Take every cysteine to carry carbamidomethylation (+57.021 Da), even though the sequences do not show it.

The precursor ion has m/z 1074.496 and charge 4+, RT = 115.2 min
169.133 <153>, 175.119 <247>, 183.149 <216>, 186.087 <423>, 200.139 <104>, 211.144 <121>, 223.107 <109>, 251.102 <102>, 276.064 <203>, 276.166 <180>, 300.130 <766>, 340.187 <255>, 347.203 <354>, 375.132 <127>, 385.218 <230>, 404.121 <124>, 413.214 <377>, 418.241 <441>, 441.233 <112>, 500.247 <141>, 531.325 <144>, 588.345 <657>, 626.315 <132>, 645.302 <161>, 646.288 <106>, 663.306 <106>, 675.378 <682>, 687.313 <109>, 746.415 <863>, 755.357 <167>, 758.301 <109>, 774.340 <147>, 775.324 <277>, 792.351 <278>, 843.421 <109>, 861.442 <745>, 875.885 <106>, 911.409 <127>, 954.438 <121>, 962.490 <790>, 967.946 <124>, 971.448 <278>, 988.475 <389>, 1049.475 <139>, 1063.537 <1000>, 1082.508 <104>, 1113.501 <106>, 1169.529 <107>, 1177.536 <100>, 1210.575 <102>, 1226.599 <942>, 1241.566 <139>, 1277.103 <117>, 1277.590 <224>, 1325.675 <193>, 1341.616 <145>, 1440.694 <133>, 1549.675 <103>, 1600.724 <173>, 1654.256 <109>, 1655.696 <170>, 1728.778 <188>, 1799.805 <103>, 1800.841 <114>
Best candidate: unassigned
Precursor neutral mass: 4293.955 Da

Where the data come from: The study covers Alteromonas macleodii and Ruegeria pomeroyi DSS-3. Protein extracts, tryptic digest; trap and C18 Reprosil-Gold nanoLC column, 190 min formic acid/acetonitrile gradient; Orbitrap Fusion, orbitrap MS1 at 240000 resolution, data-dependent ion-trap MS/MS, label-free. The sample: strain: DSS-3; material: cells; medium: acetate. enzyme=trypsin. Spectra from Orbitrap Fusion.